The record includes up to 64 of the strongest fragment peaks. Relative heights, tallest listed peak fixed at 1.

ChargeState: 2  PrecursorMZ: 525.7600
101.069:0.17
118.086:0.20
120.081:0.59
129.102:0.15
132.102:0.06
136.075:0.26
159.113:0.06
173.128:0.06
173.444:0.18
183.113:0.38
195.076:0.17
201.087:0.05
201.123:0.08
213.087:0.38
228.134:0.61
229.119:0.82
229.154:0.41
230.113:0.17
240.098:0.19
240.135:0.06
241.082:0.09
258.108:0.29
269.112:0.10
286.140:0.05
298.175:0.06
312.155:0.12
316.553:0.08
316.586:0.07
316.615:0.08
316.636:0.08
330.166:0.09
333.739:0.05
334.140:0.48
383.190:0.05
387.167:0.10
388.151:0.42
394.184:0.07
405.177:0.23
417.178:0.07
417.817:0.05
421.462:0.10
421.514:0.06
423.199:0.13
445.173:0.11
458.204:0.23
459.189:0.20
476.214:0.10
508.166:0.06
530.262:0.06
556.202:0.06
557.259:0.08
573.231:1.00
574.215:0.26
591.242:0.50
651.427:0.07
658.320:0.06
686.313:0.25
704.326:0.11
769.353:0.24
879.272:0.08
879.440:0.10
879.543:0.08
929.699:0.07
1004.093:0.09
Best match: QEFADLTQV [99%]
Formula: C46H71N11O17
Precursor mass error: +2.4 ppm
Bond coverage: 6 of 8
Protein match: Mismatch repair endonuclease PMS2 (PMS2, P54278)
Observed mass: 1049.505 Da
Residues whose order the peaks leave open: Q1-E2, T7-Q8
Peak annotations: 118.086 [y1+] | 120.081 [imm F] | 228.134 [y2-H2O+] | 229.119 [y2-NH3+] | 230.113 [a2+] | 240.098 [b2-H2O+] | 241.082 [b2-NH3+] | 258.108 [b2+] | 330.166 [y3-NH3+] | 334.140 [internal FAD] | 387.167 [b3-H2O+] | 388.151 [b3-NH3+] | 405.177 [b3+] | 458.204 [b4-H2O+] | 459.189 [b4-NH3+] | 476.214 [b4+] | 573.231 [b5-H2O+] | 574.215 [b5-NH3+] | 591.242 [b5+] | 686.313 [b6-H2O+] | 704.326 [b6+]

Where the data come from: The sample is from Homo sapiens. Cryomilled cells lysed in IGEPAL buffer; HLA-I complexes captured with W6/32 antibody, eluted with 10% acetic acid, RP-HPLC fractionated into 48 fractions concatenated to 10; nanoLC C18 Orbitrap Fusion DDA, HCD, no enzyme. Enzyme: none (no digestion step). The peptides were measured on Orbitrap Fusion.